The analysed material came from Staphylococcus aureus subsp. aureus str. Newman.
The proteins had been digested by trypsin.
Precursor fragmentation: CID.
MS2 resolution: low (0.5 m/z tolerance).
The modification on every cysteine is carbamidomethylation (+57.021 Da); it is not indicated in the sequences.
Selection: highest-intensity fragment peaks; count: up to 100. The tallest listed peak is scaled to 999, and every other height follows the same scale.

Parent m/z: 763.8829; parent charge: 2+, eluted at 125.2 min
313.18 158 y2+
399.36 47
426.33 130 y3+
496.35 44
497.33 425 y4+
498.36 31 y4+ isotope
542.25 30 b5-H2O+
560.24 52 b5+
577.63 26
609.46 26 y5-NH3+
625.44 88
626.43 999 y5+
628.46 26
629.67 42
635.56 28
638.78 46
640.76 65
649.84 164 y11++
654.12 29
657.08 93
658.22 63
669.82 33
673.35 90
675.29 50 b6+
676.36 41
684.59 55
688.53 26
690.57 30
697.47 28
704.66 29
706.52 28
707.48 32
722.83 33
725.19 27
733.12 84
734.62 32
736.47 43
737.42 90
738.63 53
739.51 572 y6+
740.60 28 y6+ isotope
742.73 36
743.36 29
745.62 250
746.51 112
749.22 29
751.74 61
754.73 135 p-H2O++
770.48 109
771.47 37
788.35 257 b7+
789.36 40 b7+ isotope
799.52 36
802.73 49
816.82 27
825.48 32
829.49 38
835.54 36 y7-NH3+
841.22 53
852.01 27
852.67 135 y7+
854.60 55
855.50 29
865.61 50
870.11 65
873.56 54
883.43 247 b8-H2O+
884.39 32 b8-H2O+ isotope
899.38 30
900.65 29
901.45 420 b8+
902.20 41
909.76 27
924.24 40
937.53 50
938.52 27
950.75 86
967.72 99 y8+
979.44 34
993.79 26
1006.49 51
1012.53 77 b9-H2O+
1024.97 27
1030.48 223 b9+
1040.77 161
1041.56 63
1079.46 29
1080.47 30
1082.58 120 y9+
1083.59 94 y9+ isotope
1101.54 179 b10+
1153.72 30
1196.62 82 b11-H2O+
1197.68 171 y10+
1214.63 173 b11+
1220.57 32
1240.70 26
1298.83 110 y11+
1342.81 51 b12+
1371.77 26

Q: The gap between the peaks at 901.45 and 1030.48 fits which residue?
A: That is a gap of 129.03, so it matches glutamate (E) (residue mass 129.04).

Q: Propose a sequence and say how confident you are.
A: DLTDDDLIEAIQR(+10.01) 0.99